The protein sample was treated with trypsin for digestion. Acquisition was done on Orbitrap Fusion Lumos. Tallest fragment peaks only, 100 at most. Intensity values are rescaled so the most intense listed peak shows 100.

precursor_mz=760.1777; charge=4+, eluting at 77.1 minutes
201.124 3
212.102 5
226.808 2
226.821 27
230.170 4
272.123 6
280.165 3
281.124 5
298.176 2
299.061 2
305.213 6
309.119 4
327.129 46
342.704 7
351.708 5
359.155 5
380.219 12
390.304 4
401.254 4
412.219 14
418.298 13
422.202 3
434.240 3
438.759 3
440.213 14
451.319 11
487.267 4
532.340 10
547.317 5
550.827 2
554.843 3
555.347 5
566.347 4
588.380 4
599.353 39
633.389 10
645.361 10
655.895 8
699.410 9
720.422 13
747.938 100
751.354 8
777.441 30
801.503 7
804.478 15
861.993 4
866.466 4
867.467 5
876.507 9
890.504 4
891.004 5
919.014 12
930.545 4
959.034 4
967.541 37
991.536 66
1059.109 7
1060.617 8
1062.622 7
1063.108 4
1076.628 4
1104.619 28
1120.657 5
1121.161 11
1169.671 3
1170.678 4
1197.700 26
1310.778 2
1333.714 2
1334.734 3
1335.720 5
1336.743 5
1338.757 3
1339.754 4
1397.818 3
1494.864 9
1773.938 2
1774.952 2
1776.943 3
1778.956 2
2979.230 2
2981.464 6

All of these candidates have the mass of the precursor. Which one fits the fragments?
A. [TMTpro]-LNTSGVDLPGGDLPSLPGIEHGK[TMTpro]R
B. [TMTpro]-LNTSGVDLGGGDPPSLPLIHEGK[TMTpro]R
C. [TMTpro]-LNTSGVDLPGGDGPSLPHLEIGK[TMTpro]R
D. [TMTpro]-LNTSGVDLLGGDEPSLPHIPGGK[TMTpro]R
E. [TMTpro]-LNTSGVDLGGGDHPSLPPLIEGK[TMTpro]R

It is A, [TMTpro]-LNTSGVDLPGGDLPSLPGIEHGK[TMTpro]R. Compare the matched b and y ions: 26 for A, 11 for B, 14 for C, 10 for D and 10 for E.

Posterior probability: 0.99
Matched peaks: internal-SL 201.12, internal-PGG 212.10, internal-GVD 272.12, internal-LPS-H2O 280.17, internal-LPS 298.18, cleaved tag 305.21, internal-PGGD 327.13, internal-SGVD 359.16, a1 390.30, y4++ 401.25, b1 418.30, internal-PGGDL 440.21, b2 532.34, y7++ 550.83, y8++ 599.35, b3 633.39, y16+++ 645.36, y9++ 655.90, y10++ 699.41, b4 720.42, y11++ 747.94, b5 777.44, y4 801.50, y12++ 804.48, y13++ 861.99, b6 876.51, y14++ 890.50, y14++ isotope 891.00, y15++ 919.01, y5 930.55, y16-NH3++ 959.03, y16++ 967.54, b7 991.54, a8 1076.63, b8 1104.62, y8 1197.70, y9 1310.78, y10 1397.82, y11 1494.86